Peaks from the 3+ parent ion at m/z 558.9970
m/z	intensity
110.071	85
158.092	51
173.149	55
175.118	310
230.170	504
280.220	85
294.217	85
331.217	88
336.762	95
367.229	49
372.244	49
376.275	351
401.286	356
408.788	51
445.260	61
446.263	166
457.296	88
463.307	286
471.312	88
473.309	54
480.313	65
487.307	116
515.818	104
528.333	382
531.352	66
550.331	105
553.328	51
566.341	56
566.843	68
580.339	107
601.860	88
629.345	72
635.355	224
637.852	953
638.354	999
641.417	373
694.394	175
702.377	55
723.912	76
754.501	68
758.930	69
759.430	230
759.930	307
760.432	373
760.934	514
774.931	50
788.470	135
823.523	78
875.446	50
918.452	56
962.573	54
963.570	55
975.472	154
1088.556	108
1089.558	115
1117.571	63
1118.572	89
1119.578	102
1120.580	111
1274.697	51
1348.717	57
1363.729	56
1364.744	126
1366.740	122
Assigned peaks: b8++ isotope 638.354 | b8++ 637.852 | intact tag 230.170 | y3 401.286 | y1 175.118 | b9++ 694.394 | y9 975.472 | b5++ 487.307 | y10 isotope 1089.558 | y10 1088.556 | b7++ 580.339 | b6++ 515.818 | b1++ 294.217 | b8-NH3++ 629.345 | y8 918.452 | y6 702.377 | b8 1274.697 | y1-NH3 158.092
Peptide call: [TMT6plex]-K[TMT6plex]LGSEGEDLIR
P(correct): 0.99
Formula: C67[13C]8H129N17[15N]2O23
Calculated monoisotopic mass: 1673.9718 Da
Precursor mass error: -1.6 ppm
Share of listed intensity explained: 42%
Backbone bonds with an ion: 9 of 10
Source protein: Neutral amino acid transporter A (SLC1A4, P43007)
Observed mass: 1673.969 Da
Residues the ladder does not order: S4-E5

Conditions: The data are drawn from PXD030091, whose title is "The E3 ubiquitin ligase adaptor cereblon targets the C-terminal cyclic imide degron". The study covers Homo sapiens and Bos taurus. Sample details: strain: MM.1S; material: cells. Proteins were subjected to digestion with trypsin. Acquisition: HCD on Orbitrap Fusion Lumos.